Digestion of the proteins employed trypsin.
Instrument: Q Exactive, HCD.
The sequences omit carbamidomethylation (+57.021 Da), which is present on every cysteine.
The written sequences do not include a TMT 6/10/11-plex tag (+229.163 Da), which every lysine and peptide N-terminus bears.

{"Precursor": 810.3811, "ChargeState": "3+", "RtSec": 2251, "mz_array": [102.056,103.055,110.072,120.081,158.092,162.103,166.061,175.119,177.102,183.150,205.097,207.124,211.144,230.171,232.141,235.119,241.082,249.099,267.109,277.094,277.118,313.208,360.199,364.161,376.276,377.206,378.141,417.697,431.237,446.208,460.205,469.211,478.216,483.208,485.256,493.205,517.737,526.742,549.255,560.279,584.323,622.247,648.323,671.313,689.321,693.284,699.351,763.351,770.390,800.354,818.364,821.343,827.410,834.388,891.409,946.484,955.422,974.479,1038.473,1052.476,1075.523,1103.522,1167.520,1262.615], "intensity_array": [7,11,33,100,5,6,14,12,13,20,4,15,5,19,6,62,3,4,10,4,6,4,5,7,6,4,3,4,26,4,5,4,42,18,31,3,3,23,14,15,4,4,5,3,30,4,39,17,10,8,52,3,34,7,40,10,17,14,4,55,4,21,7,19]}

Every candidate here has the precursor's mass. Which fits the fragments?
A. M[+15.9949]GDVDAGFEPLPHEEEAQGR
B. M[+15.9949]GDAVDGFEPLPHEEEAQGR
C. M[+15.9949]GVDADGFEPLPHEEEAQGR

A = M[+15.9949]GDVDAGFEPLPHEEEAQGR. Count the b and y ions that match: 20 for A, 18 for B and 18 for C.

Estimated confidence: confident
Assigned peaks: 175.119: y1, 232.141: y2, 360.199: y3, 431.237: y4, 560.279: y5, 689.321: y6, 818.364: y7, 955.422: y8, 478.216: y8 2+, 1052.476: y9, 526.742: y9 2+, 1262.615: y11, 377.206: b1, 549.255: b3, 648.323: b4, 763.351: b5, 834.388: b6, 891.409: b7, 1038.473: b8, 1167.520: b9, 158.092: y1-NH3, 671.313: y6-H2O, 800.354: y7-H2O, 469.211: y8-H2O 2+, 517.737: y9-H2O 2+, 485.256: b3-CH4SO, 584.323: b4-CH4SO, 699.351: b5-CH4SO, 770.390: b6-CH4SO, 827.410: b7-CH4SO, 974.479: b8-CH4SO, 1103.522: b9-CH4SO, 177.102: internal GF-CO, 183.150: internal PL-CO, 205.097: internal GF, 207.124: internal PH-CO, 211.144: internal PL, 235.119: internal PH, 249.099: internal HE-H2O, 267.109: internal HE, 277.118: internal FE, 364.161: internal PHE, 493.205: internal PHEE, 622.247: internal PHEEE, 693.284: internal PHEEEA, 102.056: immonium E, 110.072: immonium H, 120.081: immonium F, 230.171: whole tag